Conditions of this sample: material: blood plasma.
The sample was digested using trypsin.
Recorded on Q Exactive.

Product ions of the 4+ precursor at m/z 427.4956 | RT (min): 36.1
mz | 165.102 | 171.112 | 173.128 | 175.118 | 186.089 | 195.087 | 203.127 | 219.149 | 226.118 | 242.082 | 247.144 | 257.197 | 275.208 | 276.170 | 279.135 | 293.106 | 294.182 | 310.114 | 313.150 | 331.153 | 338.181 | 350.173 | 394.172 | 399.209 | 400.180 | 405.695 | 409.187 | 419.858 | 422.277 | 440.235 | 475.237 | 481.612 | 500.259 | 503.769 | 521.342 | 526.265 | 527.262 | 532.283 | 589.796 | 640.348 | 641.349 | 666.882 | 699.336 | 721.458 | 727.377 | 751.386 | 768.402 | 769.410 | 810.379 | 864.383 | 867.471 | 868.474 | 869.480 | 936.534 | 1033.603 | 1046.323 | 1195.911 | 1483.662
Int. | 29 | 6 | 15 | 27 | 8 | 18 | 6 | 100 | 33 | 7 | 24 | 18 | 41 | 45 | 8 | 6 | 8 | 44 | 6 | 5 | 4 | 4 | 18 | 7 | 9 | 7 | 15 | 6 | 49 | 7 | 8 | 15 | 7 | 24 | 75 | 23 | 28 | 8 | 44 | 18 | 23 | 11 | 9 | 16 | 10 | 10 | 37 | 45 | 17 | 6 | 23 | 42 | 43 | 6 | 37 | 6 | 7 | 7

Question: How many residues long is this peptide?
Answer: Length: 15 residues.

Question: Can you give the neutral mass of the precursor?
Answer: Subtract 1.00728 from the m/z and multiply the result by 4: 1705.953 Da.

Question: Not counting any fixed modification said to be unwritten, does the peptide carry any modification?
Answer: No modification to report.

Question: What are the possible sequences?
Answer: VFQGNKPTNSIVFKK [secure, 99%]

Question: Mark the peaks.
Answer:
* 203.13 = y3-NH3++
* 219.15 = a2+
* 247.14 = b2+
* 257.20 = y2-H2O+
* 275.21 = y2+
* 313.15 = PTN internal
* 400.18 = PTNS internal
* 422.28 = y3+
* 521.34 = y4+
* 666.88 = y12++
* 721.46 = y6+
* 936.53 = y8+
* 1033.60 = y9+

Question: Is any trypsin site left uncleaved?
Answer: 1; cleavage was missed after K14.

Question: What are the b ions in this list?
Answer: b2.

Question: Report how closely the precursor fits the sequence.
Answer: We calculate m/z 427.4952, so the error is +1.0 ppm.